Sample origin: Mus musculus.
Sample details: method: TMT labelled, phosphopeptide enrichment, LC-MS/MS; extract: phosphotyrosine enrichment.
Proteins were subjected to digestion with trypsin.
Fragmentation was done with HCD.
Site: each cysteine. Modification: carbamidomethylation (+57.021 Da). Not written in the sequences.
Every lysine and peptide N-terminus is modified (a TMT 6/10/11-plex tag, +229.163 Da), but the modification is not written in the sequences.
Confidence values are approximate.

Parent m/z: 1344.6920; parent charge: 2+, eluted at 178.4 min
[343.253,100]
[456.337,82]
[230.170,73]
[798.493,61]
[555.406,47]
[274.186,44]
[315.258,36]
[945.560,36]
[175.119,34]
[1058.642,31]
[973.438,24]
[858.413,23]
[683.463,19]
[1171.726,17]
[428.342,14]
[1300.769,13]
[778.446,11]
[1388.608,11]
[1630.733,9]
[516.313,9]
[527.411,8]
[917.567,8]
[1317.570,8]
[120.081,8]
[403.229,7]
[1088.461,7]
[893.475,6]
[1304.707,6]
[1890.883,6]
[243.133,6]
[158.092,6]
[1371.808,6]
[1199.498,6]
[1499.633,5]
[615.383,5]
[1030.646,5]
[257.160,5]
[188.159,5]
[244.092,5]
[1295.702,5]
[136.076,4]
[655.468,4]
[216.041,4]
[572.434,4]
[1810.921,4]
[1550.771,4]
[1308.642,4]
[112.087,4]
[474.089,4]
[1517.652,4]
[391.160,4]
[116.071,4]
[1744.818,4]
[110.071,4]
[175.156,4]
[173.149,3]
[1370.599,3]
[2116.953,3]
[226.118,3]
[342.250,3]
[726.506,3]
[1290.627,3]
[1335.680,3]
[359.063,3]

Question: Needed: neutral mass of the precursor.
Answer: With 1.00728 as the proton mass, (m/z − 1.00728) × 2 = 2687.369 Da.

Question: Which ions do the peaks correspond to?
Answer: 175.119 (y1 +R); 274.186 (y2 +V); 403.229 (y3 +E); 516.313 (y4 +L); 615.383 (y5 +V); 858.413 (y6 +Y(+79.97)); 973.438 (y7 +D); 1088.461 (y8 +D); 1317.570 (y10 +TQ); 1388.608 (y11 +A); 1517.652 (y12 +E); 1630.733 (y13 +L); 1890.883 (y15 +FI); 343.253 (b1 +L); 456.337 (b2 +I); 555.406 (b3 +V); 683.463 (b4 +Q); 798.493 (b5 +D); 945.560 (b6 +F); 1058.642 (b7 +I); 1171.726 (b8 +L); 1300.769 (b9 +E); 1371.808 (b10 +A); 158.092 (y1-NH3); 257.160 (y2-NH3); 1199.498 (y9-NH3); 1370.599 (y11-H2O); 1499.633 (y12-H2O); 2116.953 (y17-NH3); 315.258 (a1); 428.342 (a2); 527.411 (a3); 655.468 (a4); 917.567 (a6); 1030.646 (a7); 1295.702 (precursor-H3PO4^2+); 1335.680 (precursor-H2O^2+); 243.133 (int LE); 244.092 (int QD); 359.063 (int DY(+79.97)); 391.160 (int QDF); 474.089 (int DDY(+79.97)); 112.087 (imm(R-NH3)); 120.081 (imm(F)); 136.076 (imm(Y)); 216.041 (imm(Y(ph))); 230.170 (intact tag)

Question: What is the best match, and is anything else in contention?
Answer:
#1 LIVQDFILEATQDDY(+79.97)VLEVR - 99%